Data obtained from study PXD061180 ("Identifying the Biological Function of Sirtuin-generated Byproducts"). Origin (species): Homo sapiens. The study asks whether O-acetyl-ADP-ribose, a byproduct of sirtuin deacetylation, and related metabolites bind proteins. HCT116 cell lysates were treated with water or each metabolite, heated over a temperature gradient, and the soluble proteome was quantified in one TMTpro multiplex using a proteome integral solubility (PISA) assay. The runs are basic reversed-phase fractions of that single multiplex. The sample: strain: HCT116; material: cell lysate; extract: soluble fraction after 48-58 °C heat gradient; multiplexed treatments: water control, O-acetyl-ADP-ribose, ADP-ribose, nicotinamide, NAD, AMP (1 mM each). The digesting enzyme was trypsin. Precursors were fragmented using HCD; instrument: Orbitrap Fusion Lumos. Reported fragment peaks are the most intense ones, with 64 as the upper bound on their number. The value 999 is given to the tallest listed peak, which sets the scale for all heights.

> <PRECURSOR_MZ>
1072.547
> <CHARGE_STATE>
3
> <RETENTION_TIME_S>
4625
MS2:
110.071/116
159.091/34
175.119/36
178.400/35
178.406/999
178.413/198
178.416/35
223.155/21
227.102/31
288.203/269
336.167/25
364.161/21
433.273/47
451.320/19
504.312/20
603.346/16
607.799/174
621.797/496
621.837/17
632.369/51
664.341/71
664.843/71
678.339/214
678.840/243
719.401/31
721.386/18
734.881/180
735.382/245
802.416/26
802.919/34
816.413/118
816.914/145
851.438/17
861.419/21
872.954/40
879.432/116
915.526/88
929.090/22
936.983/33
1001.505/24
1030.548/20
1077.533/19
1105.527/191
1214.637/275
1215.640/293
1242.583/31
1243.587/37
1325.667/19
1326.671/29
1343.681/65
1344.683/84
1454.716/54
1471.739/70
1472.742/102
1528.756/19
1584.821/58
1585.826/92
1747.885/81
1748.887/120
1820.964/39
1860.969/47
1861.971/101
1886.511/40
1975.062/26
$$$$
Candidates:
  (tmtpro)-QAQSC(cam)PEHIIYIQEPSDVVNSLDLR (confidence 99%)
PTMs: a TMTpro tag on the N-terminus and carbamidomethylation on C5 | Elemental formula: C133[13C]7H224N36[15N]2O46S | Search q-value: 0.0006 | Protein's organism: Homo sapiens | Precursor neutral mass: 3214.619 Da | Termini: one end was not made by the enzyme | Residues whose order the peaks leave open: P6-E7, P15-S16, V18-N20, S21-D23
Annotation: 621.797 b8^2 | 1215.640 y11 iso1 | 1214.637 y11 | 288.203 y2 | 735.382 b10^2 iso1 | 678.840 b9^2 iso1 | 678.339 b9^2 | 1105.527 b7 | 734.881 b10^2 | 816.914 b11^2 iso1 | 1748.887 y15 iso1 | 816.413 b11^2 | 879.432 b5 | 110.071 imm(H) | 1472.742 y13 iso1 | 1861.971 y16 iso1 | 1585.826 y14 iso1 | 915.526 y8 | 1344.683 y12 iso1 | 1747.885 y15 | 1471.739 y13 | 1343.681 y12 | 1584.821 y14 | 1454.716 y13-17 | 632.369 b3 | 433.273 b1 | 1860.969 y16 | 872.954 b12^2 | 1243.587 b8 iso1 | 175.119 y1 | 936.983 b13^2 | 719.401 b4 | 227.102 int(PE) | 1242.583 b8 | 1326.671 y12-18 iso1 | 1001.505 b14^2 | 364.161 int(PEH) | 861.419 b5-18 | 1030.548 y9 | 504.312 b2 | 1077.533 a7 | 1325.667 y12-18 | 851.438 a5 | 603.346 y5